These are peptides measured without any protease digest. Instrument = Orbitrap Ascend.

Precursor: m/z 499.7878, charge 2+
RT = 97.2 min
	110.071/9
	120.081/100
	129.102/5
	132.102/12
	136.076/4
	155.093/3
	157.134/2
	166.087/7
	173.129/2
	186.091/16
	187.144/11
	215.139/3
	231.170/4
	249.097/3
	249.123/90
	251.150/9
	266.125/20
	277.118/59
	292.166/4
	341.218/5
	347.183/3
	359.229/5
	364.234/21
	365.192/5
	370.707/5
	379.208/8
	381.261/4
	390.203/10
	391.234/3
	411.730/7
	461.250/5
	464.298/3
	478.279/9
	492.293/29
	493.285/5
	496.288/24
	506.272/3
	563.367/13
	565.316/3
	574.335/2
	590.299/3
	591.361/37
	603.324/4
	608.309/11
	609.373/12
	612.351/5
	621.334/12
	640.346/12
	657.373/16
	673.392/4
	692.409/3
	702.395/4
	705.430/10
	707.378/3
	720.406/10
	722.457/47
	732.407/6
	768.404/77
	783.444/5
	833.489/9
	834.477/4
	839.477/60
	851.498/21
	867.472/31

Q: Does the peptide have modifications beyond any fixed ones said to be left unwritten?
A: No, nothing to report.

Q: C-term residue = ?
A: Leucine or isoleucine, symbol L/I.

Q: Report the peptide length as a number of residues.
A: Its length is 8 residues.

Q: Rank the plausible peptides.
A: FELLHQVL
Confidence in the match: confident

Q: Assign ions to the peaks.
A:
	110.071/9 immonium H
	120.081/100 immonium F
	129.102/5 unassigned
	132.102/12 y1+
	136.076/4 unassigned
	155.093/3 unassigned
	157.134/2 unassigned
	166.087/7 unassigned
	173.129/2 unassigned
	186.091/16 unassigned
	187.144/11 unassigned
	215.139/3 unassigned
	231.170/4 y2+
	249.097/3 unassigned
	249.123/90 a2+
	251.150/9 internal LH
	266.125/20 internal HQ
	277.118/59 b2+
	292.166/4 unassigned
	341.218/5 y3-H2O+
	347.183/3 unassigned
	359.229/5 y3+
	364.234/21 internal LLH
	365.192/5 internal HQV
	370.707/5 unassigned
	379.208/8 internal LHQ
	381.261/4 unassigned
	390.203/10 b3+
	391.234/3 unassigned
	411.730/7 unassigned
	461.250/5 unassigned
	464.298/3 unassigned
	478.279/9 y4-H2O+
	492.293/29 internal LLHQ
	493.285/5 unassigned
	496.288/24 y4+
	506.272/3 unassigned
	563.367/13 unassigned
	565.316/3 unassigned
	574.335/2 unassigned
	590.299/3 unassigned
	591.361/37 unassigned
	603.324/4 unassigned
	608.309/11 unassigned
	609.373/12 y5+
	612.351/5 a5+
	621.334/12 unassigned
	640.346/12 b5+
	657.373/16 unassigned
	673.392/4 unassigned
	692.409/3 unassigned
	702.395/4 unassigned
	705.430/10 y6-NH3+
	707.378/3 unassigned
	720.406/10 unassigned
	722.457/47 y6+
	732.407/6 unassigned
	768.404/77 b6+
	783.444/5 unassigned
	833.489/9 y7-H2O+
	834.477/4 y7-NH3+
	839.477/60 a7+
	851.498/21 y7+
	867.472/31 b7+